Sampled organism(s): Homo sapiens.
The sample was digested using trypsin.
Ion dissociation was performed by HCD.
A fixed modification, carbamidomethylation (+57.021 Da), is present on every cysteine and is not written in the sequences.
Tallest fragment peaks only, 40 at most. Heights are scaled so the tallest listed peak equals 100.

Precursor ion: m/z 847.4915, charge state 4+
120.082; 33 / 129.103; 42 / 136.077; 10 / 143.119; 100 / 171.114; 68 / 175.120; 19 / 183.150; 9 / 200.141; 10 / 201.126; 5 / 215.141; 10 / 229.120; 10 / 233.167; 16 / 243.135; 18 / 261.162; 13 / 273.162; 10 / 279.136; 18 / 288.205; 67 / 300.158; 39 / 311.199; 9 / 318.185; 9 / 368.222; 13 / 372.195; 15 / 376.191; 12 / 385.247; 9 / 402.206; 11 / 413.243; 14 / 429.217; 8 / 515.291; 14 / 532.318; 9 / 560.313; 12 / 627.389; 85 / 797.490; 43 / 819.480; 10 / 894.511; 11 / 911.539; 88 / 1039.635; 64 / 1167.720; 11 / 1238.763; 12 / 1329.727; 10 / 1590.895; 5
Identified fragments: 175.120 (y1 +R) | 288.205 (y2 +L) | 627.389 (y5 +PLE) | 797.490 (y7 +GI) | 911.539 (y8 +N) | 1039.635 (y9 +K) | 1167.720 (y10 +K) | 1238.763 (y11 +A) | 171.114 (b2 +GL) | 300.158 (b3 +E) | 413.243 (b4 +L) | 560.313 (b5 +F) | 894.511 (y8-NH3) | 143.119 (a2) | 385.247 (a4) | 532.318 (a5) | 200.141 (int AK) | 201.126 (int LD-CO) | 215.141 (int LE-CO) | 229.120 (int LD) | 233.167 (int LF-CO) | 243.135 (int LE) | 261.162 (int LF) | 376.191 (int FLD) | 120.082 (imm. F) | 136.077 (imm. Y)
Proposed peptide: GLELFLDLVSQPSRAVYIFAKKNGIPLELR (high)
Mods: none | Formula: C158H256N40O42 | Monoisotopic mass: 3385.9126 Da | Matched intensity: 81% | Cleavages seen: 12 of 29 | Order taken from the database: G1-L2, L6-F19, G24-I25, P26-E28